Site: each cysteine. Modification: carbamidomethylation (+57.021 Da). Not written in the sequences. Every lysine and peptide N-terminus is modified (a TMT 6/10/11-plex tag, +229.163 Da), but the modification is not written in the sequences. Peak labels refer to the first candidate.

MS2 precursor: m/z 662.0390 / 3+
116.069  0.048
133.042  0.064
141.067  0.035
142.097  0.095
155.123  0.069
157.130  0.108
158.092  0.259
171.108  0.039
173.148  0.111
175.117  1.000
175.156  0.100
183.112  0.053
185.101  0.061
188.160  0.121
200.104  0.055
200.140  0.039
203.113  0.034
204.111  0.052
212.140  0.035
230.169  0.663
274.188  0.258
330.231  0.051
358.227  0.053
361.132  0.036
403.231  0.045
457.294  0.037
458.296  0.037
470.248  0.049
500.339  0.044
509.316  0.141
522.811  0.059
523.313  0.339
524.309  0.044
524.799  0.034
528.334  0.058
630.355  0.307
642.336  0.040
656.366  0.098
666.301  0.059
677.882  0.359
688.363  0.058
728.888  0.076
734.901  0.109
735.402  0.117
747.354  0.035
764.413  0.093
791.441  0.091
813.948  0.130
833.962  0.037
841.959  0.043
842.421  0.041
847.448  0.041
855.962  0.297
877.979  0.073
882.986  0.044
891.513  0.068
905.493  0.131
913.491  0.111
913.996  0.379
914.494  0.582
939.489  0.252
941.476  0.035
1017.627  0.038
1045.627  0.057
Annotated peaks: y1 (175.117), y2 (274.188), y3 (403.231), y5 (630.355), y7 (842.421), y8 (939.489), y8^2 (470.248), y10^2 (728.888), y11^2 (764.413), y12^2 (813.948), b1 (358.227), b2 (457.294), b3 (528.334), b4 (688.363), b5 (1045.627), b5^2 (523.313), b8^2 (677.882), b9^2 (734.901), b10^2 (791.441), b11^2 (855.962), b12^2 (905.493), y1-17 (158.092), b11-17^2 (847.448), a1 (330.231), a3 (500.339), a5 (1017.627), prec-17^3 (656.366), imm. C(cam) (133.042), intact tag (230.169), b9^2 M+1 (735.402)
Leading candidate: QVACKPPDNIEVR [99%]
PTMs: only the fixed ones | Calculated mass: 1983.0977 Da | Precursor error: -1.3 ppm | Share of listed intensity explained: 64% | Observed mass: 1983.095 Da

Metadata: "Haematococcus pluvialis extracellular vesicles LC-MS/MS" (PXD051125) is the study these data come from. Experimental condition: organism: Haematococcus pluvialis; material: extracellular vesicles from culture medium; treatment: high light (350 µmol/m2/s) and sodium acetate (45 mM) stress; extract: exosome protein extraction kit, tryptic peptides; method: TMT labelling, HPLC fractionation, LC-MS/MS. The digesting enzyme was trypsin.